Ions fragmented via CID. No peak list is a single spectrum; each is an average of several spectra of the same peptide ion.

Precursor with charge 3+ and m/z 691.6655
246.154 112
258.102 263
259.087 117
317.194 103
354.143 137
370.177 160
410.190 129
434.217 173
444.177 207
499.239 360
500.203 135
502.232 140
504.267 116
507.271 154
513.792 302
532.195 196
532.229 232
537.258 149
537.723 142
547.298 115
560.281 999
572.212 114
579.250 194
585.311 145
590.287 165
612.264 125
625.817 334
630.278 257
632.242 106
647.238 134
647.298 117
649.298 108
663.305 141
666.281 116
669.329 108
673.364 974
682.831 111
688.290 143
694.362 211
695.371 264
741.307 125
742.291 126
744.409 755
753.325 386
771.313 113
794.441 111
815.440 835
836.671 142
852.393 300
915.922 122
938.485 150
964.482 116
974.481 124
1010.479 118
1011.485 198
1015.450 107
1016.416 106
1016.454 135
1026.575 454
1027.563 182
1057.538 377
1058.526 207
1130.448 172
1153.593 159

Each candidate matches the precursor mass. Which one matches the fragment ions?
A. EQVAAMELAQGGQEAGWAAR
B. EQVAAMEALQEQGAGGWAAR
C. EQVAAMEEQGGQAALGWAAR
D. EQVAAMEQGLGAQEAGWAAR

C - EQVAAMEEQGGQAALGWAAR.

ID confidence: 99%
Peak labels: 246.154 [y2]; 258.102 [b2]; 259.087 [internal EE]; 317.194 [y3]; 410.190 [b4-H2O]; 499.239 [b5]; 560.281 [y5]; 612.264 [b6-H2O]; 630.278 [b6]; 649.298 [y13-NH3²⁺]; 673.364 [y6]; 741.307 [b7-H2O]; 742.291 [b7-NH3]; 744.409 [y7]; 815.440 [y8]; 1016.454 [b9]; 1057.538 [y11]; 1058.526 [y11 isotope]; 1130.448 [b11]